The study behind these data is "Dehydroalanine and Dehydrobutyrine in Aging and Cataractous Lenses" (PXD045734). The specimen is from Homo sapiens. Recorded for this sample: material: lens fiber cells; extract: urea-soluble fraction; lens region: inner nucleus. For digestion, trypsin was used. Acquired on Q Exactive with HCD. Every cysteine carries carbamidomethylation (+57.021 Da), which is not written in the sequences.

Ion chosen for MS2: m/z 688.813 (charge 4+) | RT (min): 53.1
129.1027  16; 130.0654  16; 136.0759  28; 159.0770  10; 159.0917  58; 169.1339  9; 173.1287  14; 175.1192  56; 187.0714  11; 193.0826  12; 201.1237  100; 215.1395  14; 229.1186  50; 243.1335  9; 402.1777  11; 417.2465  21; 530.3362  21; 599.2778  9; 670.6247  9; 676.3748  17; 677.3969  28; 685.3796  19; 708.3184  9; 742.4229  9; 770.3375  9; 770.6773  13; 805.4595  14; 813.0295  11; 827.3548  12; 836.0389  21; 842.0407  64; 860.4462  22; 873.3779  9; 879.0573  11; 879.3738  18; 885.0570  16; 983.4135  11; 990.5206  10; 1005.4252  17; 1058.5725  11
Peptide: VESGAWIGYEHTSFCGQQFILER plus a potassium ion in place of a proton (+37.956 Da), site not determined
ID confidence: highly likely
Competing matches: none
Source protein: Beta-crystallin A3 (CRYBA1, P05813)
Residues: 68-90
Measured neutral mass: 2751.223 Da
Peak identities:
- 136.0759: immonium Y
- 159.0917: immonium W
- 175.1192: y1
- 201.1237: a2
- 215.1395: internal LE-CO
- 229.1186: b2
- 243.1335: internal LE
- 402.1777: internal SGAW
- 417.2465: y3
- 530.3362: y4
- 670.6247: y16+++
- 677.3969: y5
- 708.3184: y17+++
- 770.3375: y18+++
- 770.6773: y18+++ isotope
- 805.4595: y6
- 813.0295: y20+++
- 842.0407: y21+++
- 885.0570: y22+++
- 1005.4252: y16++